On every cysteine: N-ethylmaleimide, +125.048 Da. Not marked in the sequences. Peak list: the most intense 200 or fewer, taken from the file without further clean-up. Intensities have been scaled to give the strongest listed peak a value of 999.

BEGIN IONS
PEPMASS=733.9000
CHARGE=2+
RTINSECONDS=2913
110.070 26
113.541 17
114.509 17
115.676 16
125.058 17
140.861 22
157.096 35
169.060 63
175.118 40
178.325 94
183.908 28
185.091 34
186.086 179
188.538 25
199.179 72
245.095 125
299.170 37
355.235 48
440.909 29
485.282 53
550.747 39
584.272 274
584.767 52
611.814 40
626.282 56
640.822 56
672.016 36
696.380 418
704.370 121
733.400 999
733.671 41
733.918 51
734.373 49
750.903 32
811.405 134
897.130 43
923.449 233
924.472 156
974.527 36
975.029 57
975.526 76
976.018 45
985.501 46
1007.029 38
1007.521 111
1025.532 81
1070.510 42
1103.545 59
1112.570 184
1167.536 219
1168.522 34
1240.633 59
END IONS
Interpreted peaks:
y1: 175.118
y4: 485.282
y6: 696.380
y7: 811.405
y8: 924.472
y9: 1025.532
y10: 1112.570
y11: 1240.633
b3: 355.235
y9-H2O: 1007.521
y11-H2O++: 611.814
a2: 199.179
Assignment: LLQSTLDPNPNVR
Match probability: 99%
Modified residues: none
Formula: C63H107N19O21
Mass error: -2.3 ppm
Bond coverage: 8 of 12
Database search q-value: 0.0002
Neutral mass: 1465.785 Da
Specificity: one end was not made by the enzyme
Stretches of unproven order: P8-N9, P10-V12

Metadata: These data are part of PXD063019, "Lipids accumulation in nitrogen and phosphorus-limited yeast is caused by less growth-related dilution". Species in the dataset: Yarrowia lipolytica and Rhodotorula toruloides. Conditions of this sample: strain: IFO0880; material: cells; method: label-free data-dependent acquisition, Orbitrap Fusion Lumos. The proteins had been digested by trypsin. Fragmentation type: HCD.